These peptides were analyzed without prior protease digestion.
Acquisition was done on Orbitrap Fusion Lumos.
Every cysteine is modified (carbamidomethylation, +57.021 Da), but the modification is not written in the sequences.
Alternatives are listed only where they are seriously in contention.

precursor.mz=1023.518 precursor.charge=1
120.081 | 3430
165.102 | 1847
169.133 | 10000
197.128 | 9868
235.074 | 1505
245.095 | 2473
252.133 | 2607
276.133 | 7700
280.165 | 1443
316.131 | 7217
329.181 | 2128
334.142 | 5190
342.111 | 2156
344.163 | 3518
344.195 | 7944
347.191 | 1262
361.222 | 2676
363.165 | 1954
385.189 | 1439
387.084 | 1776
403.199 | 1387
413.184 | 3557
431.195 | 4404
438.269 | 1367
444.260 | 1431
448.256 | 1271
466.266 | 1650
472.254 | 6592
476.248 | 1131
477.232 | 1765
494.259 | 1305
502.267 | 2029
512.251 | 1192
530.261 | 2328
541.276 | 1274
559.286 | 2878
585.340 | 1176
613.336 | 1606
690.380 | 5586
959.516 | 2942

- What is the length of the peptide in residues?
  Peptide length = 9 residues.

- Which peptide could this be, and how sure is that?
  VSM(ox)PVFQSL (prob. 99%)

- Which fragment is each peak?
  347.191: y3; 494.259: y4; 690.380: y6; 334.142: b3; 431.195: b4; 530.261: b5; 329.181: y3-H2O; 476.248: y4-H2O; 477.232: y4-NH3; 413.184: b4-H2O; 466.266: b5-CH4SO; 512.251: b5-H2O; 613.336: b6-CH4SO; 403.199: a4; 502.267: a5; 959.516: p-CH4SO; 344.163: int. M(ox)PV; 344.195: int. PVF; 363.165: int. FQS; 472.254: int. PVFQ; 559.286: int. PVFQS; 120.081: imm. F

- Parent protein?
  ER degradation-enhancing alpha-mannosidase-like protein 2 (EDEM2, Q9BV94, Homo sapiens), residues 307 to 315.

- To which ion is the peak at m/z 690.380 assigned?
  m/z 690.380 is assigned as y6, that is, the last 6 residues (PVFQSL), charge 1+.

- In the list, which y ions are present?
  y3, y4 and y6.